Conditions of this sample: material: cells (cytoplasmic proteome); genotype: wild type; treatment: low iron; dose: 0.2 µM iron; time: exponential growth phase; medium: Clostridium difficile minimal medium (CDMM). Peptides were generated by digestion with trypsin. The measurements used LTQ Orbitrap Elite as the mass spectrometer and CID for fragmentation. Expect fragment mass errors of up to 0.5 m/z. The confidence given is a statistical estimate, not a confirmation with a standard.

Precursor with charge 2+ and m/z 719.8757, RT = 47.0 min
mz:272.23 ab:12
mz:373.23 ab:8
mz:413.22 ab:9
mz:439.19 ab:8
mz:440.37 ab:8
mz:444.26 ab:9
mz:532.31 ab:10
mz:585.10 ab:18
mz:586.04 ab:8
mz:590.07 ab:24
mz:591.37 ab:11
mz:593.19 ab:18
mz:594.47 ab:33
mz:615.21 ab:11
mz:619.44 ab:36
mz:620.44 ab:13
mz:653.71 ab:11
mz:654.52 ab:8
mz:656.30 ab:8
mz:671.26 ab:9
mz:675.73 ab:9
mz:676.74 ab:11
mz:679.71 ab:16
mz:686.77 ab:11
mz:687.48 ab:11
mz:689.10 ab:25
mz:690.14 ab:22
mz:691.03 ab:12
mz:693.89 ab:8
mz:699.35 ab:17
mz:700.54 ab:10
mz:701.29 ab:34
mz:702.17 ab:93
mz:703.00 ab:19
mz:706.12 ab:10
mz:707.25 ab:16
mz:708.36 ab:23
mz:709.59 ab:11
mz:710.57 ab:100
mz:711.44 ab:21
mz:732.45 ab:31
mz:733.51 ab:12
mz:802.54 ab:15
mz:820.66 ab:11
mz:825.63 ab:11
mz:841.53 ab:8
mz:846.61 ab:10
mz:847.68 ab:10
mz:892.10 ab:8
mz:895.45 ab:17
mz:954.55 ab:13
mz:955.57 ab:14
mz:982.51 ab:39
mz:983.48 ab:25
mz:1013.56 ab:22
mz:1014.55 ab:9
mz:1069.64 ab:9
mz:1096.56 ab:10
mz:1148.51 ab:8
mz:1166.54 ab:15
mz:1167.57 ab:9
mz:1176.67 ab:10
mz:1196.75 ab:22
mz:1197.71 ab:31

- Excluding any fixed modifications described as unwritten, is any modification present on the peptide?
  No reportable modification.

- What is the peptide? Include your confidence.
  IETISYISQGEAK 99%

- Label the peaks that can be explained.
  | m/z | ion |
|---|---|
| 532.31 | y5 |
| 619.44 | y6 |
| 620.44 | y6 M+1 |
| 707.25 | b6 |
| 710.57 | parent-H2O 2+ |
| 732.45 | y7 |
| 733.51 | y7 M+1 |
| 802.54 | b7-H2O |
| 820.66 | b7 |
| 895.45 | y8 |
| 982.51 | y9 |
| 983.48 | y9 M+1 |
| 1196.75 | y11 |

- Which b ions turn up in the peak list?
  b6 and b7.